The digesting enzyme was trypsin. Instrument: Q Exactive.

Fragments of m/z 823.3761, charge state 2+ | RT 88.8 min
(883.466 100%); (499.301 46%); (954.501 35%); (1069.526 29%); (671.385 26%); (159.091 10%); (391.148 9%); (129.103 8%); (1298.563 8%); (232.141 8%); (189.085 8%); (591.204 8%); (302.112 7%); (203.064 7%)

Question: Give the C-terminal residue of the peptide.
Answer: Arginine, written R.

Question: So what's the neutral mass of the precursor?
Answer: Multiplying (m/z − 1.00728) by 2 gives a neutral mass of 1644.738 Da.

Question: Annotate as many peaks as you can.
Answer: 159.091 [W immonium] | 189.085 [b2] | 232.141 [y2] | 302.112 [int(DW)] | 391.148 [b4] | 499.301 [y5] | 671.385 [y7] | 883.466 [y9] | 954.501 [y10] | 1069.526 [y11]

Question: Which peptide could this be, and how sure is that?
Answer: TSSDWDAPDATPGIGR (99%)

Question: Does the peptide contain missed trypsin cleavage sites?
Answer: No missed sites.

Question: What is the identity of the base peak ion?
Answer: The ion y9 accounts for m/z 883.466: the last 9 residues (PDATPGIGR), charge 1+.